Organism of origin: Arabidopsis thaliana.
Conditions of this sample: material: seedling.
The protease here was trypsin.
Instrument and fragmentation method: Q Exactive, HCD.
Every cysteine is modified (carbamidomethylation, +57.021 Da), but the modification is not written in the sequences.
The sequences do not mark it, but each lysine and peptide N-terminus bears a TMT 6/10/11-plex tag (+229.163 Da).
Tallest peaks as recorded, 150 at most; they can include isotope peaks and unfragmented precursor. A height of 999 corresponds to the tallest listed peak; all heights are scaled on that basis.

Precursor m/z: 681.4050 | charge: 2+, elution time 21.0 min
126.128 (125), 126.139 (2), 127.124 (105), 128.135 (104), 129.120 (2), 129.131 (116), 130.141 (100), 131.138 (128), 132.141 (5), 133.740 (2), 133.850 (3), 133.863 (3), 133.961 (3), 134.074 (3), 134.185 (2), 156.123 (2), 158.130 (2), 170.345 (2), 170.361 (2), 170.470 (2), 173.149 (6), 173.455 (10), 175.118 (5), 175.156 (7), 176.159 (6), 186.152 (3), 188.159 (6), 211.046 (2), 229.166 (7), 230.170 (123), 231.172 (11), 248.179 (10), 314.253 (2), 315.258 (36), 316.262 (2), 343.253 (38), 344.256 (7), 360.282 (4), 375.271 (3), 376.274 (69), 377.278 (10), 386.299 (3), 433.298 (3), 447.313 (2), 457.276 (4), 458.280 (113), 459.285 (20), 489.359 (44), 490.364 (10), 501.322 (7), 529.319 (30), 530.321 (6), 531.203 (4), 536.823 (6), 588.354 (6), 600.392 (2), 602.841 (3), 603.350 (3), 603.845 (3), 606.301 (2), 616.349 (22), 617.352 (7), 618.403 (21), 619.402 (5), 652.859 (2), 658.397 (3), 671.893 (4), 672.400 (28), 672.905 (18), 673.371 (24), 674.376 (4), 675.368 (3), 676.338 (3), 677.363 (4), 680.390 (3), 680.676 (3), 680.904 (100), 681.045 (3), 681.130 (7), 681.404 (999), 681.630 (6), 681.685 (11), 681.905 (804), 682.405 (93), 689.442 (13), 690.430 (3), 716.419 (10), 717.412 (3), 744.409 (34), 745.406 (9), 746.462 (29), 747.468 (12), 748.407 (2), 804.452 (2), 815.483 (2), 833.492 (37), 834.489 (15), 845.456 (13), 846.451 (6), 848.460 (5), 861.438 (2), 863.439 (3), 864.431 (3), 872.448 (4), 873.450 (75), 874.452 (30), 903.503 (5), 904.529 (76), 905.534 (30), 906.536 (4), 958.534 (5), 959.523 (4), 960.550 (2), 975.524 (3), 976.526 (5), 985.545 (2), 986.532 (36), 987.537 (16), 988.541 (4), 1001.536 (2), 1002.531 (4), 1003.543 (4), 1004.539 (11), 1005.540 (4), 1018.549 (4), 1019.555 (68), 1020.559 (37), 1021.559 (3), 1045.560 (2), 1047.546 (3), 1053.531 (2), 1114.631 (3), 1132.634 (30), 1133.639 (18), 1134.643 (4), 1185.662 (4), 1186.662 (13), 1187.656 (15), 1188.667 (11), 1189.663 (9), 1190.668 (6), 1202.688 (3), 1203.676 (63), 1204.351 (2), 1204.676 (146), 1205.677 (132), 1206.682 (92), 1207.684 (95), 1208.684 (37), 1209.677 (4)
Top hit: IDASGAEIK, 99%
Mods: only the fixed ones
Chemical formula: C54[13C]8H106N12[15N]2O19
Calculated monoisotopic mass: 1360.7968 Da
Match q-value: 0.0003
Residues the ladder does not order: none
Peak identities: 126.128 is reporter | 127.124 is reporter | 128.135 is reporter | 129.131 is reporter | 130.141 is reporter | 131.138 is reporter | 132.141 is reporter isotope | 230.170 is whole tag | 231.172 is whole tag isotope | 315.258 is a1 | 316.262 is a1 isotope | 343.253 is b1 | 344.256 is b1 isotope | 376.274 is y1 | 377.278 is y1 isotope | 458.280 is b2 | 459.285 is b2 isotope | 489.359 is y2 | 490.364 is y2 isotope | 501.322 is a3 | 529.319 is b3 | 530.321 is b3 isotope | 588.354 is a4 | 600.392 is y3-H2O | 616.349 is b4 | 617.352 is b4 isotope | 618.403 is y3 | 619.402 is y3 isotope | 672.400 is prec-H2O 2+ | 672.905 is prec-H2O 2+ isotope | 673.371 is b5 | 674.376 is b5 isotope | 681.404 is prec 2+ | 681.905 is prec 2+ isotope | 682.405 is prec 2+ 2nd isotope | 689.442 is y4 | 744.409 is b6 | 745.406 is b6 isotope | 746.462 is y5 | 747.468 is y5 isotope | 815.483 is y6-H2O | 833.492 is y6 | 834.489 is y6 isotope | 845.456 is a7 | 873.450 is b7 | 874.452 is b7 isotope | 904.529 is y7 | 905.534 is y7 isotope | 906.536 is y7 2nd isotope | 958.534 is a8 | 986.532 is b8 | 987.537 is b8 isotope | 988.541 is b8 2nd isotope | 1001.536 is y8-H2O | 1002.531 is y8-NH3 | 1003.543 is y8-NH3 isotope | 1019.555 is y8 | 1020.559 is y8 isotope | 1021.559 is y8 2nd isotope